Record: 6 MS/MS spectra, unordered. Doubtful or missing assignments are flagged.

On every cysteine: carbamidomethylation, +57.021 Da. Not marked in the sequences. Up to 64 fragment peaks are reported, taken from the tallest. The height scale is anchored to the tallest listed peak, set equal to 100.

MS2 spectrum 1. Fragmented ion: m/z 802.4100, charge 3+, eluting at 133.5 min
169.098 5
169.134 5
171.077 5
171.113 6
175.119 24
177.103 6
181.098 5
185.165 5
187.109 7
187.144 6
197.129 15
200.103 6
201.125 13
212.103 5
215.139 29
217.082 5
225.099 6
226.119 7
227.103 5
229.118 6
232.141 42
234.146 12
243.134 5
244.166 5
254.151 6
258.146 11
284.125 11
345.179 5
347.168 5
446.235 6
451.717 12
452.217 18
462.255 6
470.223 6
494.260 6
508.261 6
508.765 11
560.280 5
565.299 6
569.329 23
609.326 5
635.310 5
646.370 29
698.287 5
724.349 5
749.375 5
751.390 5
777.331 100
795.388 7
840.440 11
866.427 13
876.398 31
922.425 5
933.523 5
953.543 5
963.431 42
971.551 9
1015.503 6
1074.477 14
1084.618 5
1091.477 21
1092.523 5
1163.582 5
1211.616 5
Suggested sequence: ELSGTIKEILGTAQSVGCNVDGR at M+1
ID confidence: 0.90
Annotation:
169.098 5 int SV-H2O
169.134 5 unknown
171.077 5 unknown
171.113 6 int LG
175.119 24 y1
177.103 6 unknown
181.098 5 unknown
185.165 5 unknown
187.109 7 int SV
187.144 6 unknown
197.129 15 unknown
200.103 6 int AQ
201.125 13 int LS
212.103 5 unknown
215.139 29 a2
217.082 5 unknown
225.099 6 unknown
226.119 7 unknown
227.103 5 unknown
229.118 6 unknown
232.141 42 y2
234.146 12 unknown
243.134 5 b2
244.166 5 unknown
254.151 6 unknown
258.146 11 int KE
284.125 11 unknown
345.179 5 unknown
347.168 5 y3
446.235 6 y4
451.717 12 unknown
452.217 18 unknown
462.255 6 unknown
470.223 6 b5-H2O
494.260 6 unknown
508.261 6 unknown
508.765 11 unknown
560.280 5 y5
565.299 6 unknown
569.329 23 unknown
609.326 5 unknown
635.310 5 unknown
646.370 29 unknown
698.287 5 unknown
724.349 5 unknown
749.375 5 unknown
751.390 5 unknown
777.331 100 y7
795.388 7 unknown
840.440 11 b8-H2O
866.427 13 unknown
876.398 31 y8
922.425 5 unknown
933.523 5 unknown
953.543 5 unknown
963.431 42 y9
971.551 9 b9
1015.503 6 unknown
1074.477 14 unknown
1084.618 5 b10
1091.477 21 unknown
1092.523 5 unknown
1163.582 5 unknown
1211.616 5 unknown

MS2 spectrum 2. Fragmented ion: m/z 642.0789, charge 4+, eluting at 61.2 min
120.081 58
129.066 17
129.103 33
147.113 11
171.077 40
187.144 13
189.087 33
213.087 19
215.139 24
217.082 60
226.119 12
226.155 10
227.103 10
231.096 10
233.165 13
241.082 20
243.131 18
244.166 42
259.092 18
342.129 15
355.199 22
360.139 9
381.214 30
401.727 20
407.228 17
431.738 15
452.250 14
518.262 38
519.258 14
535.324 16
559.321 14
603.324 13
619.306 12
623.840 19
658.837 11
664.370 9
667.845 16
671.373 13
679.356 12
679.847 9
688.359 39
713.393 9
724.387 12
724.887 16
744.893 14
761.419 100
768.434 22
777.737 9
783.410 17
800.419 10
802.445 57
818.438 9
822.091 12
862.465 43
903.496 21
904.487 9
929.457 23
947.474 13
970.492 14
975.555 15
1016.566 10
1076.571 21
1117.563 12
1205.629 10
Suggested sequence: (+42.01)-TDVNKIEEFLEETLTPEKYPK
ID confidence: 0.99
Annotation:
120.081 58 imm. F
129.066 17 unknown
129.103 33 y1-H2O
147.113 11 y1
171.077 40 unknown
187.144 13 unknown
189.087 33 unknown
213.087 19 unknown
215.139 24 unknown
217.082 60 unknown
226.119 12 unknown
226.155 10 y2-H2O
227.103 10 unknown
231.096 10 a2
233.165 13 unknown
241.082 20 b2-H2O
243.131 18 unknown
244.166 42 y2
259.092 18 b2
342.129 15 int EET-H2O
355.199 22 int PEK
360.139 9 int EET
381.214 30 y6^2
401.727 20 unknown
407.228 17 y3
431.738 15 y7^2
452.250 14 unknown
518.262 38 int PEKY
519.258 14 unknown
535.324 16 y4
559.321 14 unknown
603.324 13 y10^2
619.306 12 unknown
623.840 19 unknown
658.837 11 y11-H2O^2
664.370 9 y5
667.845 16 y11^2
671.373 13 unknown
679.356 12 unknown
679.847 9 unknown
688.359 39 unknown
713.393 9 unknown
724.387 12 y12^2
724.887 16 y12^2 M+1
744.893 14 unknown
761.419 100 y6
768.434 22 unknown
777.737 9 unknown
783.410 17 unknown
800.419 10 unknown
802.445 57 unknown
818.438 9 unknown
822.091 12 unknown
862.465 43 y7
903.496 21 unknown
904.487 9 unknown
929.457 23 unknown
947.474 13 unknown
970.492 14 unknown
975.555 15 y8
1016.566 10 unknown
1076.571 21 unknown
1117.563 12 unknown
1205.629 10 unknown

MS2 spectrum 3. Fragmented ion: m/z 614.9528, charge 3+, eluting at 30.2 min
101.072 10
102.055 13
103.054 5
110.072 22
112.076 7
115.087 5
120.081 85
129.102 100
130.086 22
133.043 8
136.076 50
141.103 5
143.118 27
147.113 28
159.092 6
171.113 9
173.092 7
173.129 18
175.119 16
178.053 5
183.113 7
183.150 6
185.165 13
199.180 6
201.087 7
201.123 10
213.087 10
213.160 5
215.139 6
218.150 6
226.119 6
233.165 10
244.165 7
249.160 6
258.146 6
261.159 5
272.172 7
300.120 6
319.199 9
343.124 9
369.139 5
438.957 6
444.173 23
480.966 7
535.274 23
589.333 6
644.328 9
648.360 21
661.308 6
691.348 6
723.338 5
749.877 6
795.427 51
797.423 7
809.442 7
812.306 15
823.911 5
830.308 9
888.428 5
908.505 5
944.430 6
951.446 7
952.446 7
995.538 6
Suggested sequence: (+42.01)-M(+15.99)SASDPNSSIFLTDTAK
ID confidence: 0.99
Annotation:
101.072 10 unknown
102.055 13 unknown
103.054 5 unknown
110.072 22 unknown
112.076 7 unknown
115.087 5 unknown
120.081 85 imm. F
129.102 100 y1-H2O
130.086 22 y1-NH3
133.043 8 unknown
136.076 50 unknown
141.103 5 unknown
143.118 27 unknown
147.113 28 y1
159.092 6 unknown
171.113 9 unknown
173.092 7 unknown
173.129 18 unknown
175.119 16 unknown
178.053 5 unknown
183.113 7 unknown
183.150 6 unknown
185.165 13 unknown
199.180 6 unknown
201.087 7 unknown
201.123 10 y2-NH3
213.087 10 b2-CH4SO
213.160 5 unknown
215.139 6 unknown
218.150 6 y2
226.119 6 unknown
233.165 10 unknown
244.165 7 unknown
249.160 6 unknown
258.146 6 unknown
261.159 5 unknown
272.172 7 unknown
300.120 6 int SDP
319.199 9 y3
343.124 9 unknown
369.139 5 unknown
438.957 6 unknown
444.173 23 unknown
480.966 7 unknown
535.274 23 y5
589.333 6 unknown
644.328 9 unknown
648.360 21 y6
661.308 6 unknown
691.348 6 unknown
723.338 5 unknown
749.877 6 unknown
795.427 51 y7
797.423 7 unknown
809.442 7 unknown
812.306 15 unknown
823.911 5 unknown
830.308 9 b8-H2O
888.428 5 unknown
908.505 5 y8
944.430 6 unknown
951.446 7 unknown
952.446 7 unknown
995.538 6 y9

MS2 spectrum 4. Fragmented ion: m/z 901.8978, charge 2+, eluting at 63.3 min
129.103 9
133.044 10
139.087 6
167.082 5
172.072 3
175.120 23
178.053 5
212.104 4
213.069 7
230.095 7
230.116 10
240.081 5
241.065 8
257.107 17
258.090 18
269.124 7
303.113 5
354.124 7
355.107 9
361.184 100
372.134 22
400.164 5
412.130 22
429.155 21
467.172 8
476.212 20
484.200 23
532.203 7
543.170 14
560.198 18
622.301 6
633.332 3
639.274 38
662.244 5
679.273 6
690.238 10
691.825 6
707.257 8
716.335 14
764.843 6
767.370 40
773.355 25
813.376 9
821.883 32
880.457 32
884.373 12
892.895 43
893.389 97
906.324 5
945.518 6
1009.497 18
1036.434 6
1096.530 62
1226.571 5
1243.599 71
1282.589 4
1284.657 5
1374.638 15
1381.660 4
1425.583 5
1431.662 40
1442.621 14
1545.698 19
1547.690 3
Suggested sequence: CPNGMFSEIKYDGER
ID confidence: 0.99
Annotation:
129.103 9 unknown
133.044 10 a1
139.087 6 unknown
167.082 5 unknown
172.072 3 int NG
175.120 23 y1
178.053 5 unknown
212.104 4 int PN
213.069 7 unknown
230.095 7 a2
230.116 10 unknown
240.081 5 b2-H2O
241.065 8 unknown
257.107 17 unknown
258.090 18 b2
269.124 7 int PNG
303.113 5 int NGM
354.124 7 b3-H2O
355.107 9 b3-NH3
361.184 100 y3
372.134 22 b3
400.164 5 int PNGM
412.130 22 b4-NH3
429.155 21 b4
467.172 8 unknown
476.212 20 y4
484.200 23 unknown
532.203 7 a5
543.170 14 b5-NH3
560.198 18 b5
622.301 6 y10^2
633.332 3 unknown
639.274 38 y5
662.244 5 unknown
679.273 6 unknown
690.238 10 b6-NH3
691.825 6 unknown
707.257 8 unknown
716.335 14 y12^2
764.843 6 y13-NH3^2
767.370 40 y6
773.355 25 y13^2
813.376 9 y14-NH3^2
821.883 32 y14^2
880.457 32 y7
884.373 12 unknown
892.895 43 precursor-H2O^2
893.389 97 precursor-NH3^2
906.324 5 unknown
945.518 6 unknown
1009.497 18 y8
1036.434 6 b9
1096.530 62 y9
1226.571 5 y10-NH3
1243.599 71 y10
1282.589 4 unknown
1284.657 5 unknown
1374.638 15 y11
1381.660 4 unknown
1425.583 5 b12-NH3
1431.662 40 y12
1442.621 14 b12
1545.698 19 y13
1547.690 3 unknown

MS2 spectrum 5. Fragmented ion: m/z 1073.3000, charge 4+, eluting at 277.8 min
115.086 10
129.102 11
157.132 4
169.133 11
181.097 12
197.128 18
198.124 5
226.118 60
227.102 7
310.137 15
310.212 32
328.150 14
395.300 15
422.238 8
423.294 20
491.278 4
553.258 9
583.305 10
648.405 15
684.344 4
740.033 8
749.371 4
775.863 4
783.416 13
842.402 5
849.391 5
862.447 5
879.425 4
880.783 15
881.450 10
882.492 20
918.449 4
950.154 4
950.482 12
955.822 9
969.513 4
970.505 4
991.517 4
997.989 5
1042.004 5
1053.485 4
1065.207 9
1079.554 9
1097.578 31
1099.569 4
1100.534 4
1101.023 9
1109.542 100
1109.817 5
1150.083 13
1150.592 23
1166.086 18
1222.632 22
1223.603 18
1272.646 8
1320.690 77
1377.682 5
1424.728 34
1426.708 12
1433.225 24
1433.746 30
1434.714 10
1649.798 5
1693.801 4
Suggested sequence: KEPEVTVVSQPTEPQ(+0.98)PVLIPSININSDSGENKEEIGSLSK
ID confidence: 0.60
Next best: KEPEVTVVSQPTEPQPVLIPSININSDSGENKEEIGSLSK at M+1 (prob. 0.30)
Annotation under the best match:
115.086 10 unknown
129.102 11 y1-H2O
157.132 4 unknown
169.133 11 int PV-CO
181.097 12 unknown
197.128 18 int PV
198.124 5 int QP-CO
226.118 60 int QP
227.102 7 int EP
310.137 15 int PTE-H2O
310.212 32 int PVL
328.150 14 int PTE
395.300 15 unknown
422.238 8 unknown
423.294 20 int PVLI
491.278 4 y5
553.258 9 unknown
583.305 10 b5
648.405 15 unknown
684.344 4 b6
740.033 8 y21^3
749.371 4 unknown
775.863 4 unknown
783.416 13 b7
842.402 5 unknown
849.391 5 unknown
862.447 5 y8
879.425 4 unknown
880.783 15 y25^3
881.450 10 unknown
882.492 20 b8
918.449 4 unknown
950.154 4 unknown
950.482 12 unknown
955.822 9 unknown
969.513 4 b9
970.505 4 unknown
991.517 4 unknown
997.989 5 unknown
1042.004 5 unknown
1053.485 4 unknown
1065.207 9 y30^3
1079.554 9 b10-H2O
1097.578 31 b10
1099.569 4 unknown
1100.534 4 y21-H2O^2
1101.023 9 y21-NH3^2
1109.542 100 y21^2
1109.817 5 unknown
1150.083 13 unknown
1150.592 23 unknown
1166.086 18 y22^2
1222.632 22 y23^2
1223.603 18 unknown
1272.646 8 y12-H2O
1320.690 77 y25^2
1377.682 5 y13
1424.728 34 b13
1426.708 12 unknown
1433.225 24 unknown
1433.746 30 y27^2
1434.714 10 unknown
1649.798 5 unknown
1693.801 4 y16

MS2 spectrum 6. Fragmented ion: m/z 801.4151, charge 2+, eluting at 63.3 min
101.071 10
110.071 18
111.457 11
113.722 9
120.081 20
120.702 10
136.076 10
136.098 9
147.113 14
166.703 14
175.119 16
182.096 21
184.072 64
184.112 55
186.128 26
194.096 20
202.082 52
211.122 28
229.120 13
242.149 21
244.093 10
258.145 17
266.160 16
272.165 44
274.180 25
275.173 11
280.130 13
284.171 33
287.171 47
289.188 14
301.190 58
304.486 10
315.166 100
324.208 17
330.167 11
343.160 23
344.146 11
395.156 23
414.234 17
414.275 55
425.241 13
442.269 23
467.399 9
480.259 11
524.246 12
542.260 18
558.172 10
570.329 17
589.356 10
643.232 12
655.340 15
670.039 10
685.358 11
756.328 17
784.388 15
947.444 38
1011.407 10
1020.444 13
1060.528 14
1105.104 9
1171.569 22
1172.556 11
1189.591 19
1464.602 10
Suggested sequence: (+43.01)-SALVQIYELEEHK
ID confidence: 0.99
Annotation:
101.071 10 imm. Q
110.071 18 imm. H
111.457 11 unknown
113.722 9 unknown
120.081 20 unknown
120.702 10 unknown
136.076 10 imm. Y
136.098 9 unknown
147.113 14 y1
166.703 14 unknown
175.119 16 unknown
182.096 21 unknown
184.072 64 b2-H2O
184.112 55 unknown
186.128 26 unknown
194.096 20 unknown
202.082 52 b2
211.122 28 unknown
229.120 13 unknown
242.149 21 unknown
244.093 10 unknown
258.145 17 unknown
266.160 16 y2-H2O
272.165 44 unknown
274.180 25 unknown
275.173 11 unknown
280.130 13 unknown
284.171 33 y2
287.171 47 a3
289.188 14 unknown
301.190 58 unknown
304.486 10 unknown
315.166 100 b3
324.208 17 unknown
330.167 11 unknown
343.160 23 unknown
344.146 11 unknown
395.156 23 unknown
414.234 17 b4
414.275 55 unknown
425.241 13 unknown
442.269 23 unknown
467.399 9 unknown
480.259 11 unknown
524.246 12 y4-H2O
542.260 18 y4
558.172 10 unknown
570.329 17 unknown
589.356 10 unknown
643.232 12 unknown
655.340 15 y5
670.039 10 unknown
685.358 11 unknown
756.328 17 unknown
784.388 15 y6
947.444 38 y7
1011.407 10 unknown
1020.444 13 unknown
1060.528 14 y8
1105.104 9 unknown
1171.569 22 y9-NH3
1172.556 11 unknown
1189.591 19 unknown
1464.602 10 unknown

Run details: Sample species: Homo sapiens. The peptides result from digestion with trypsin. The experiment used HCD for fragmentation.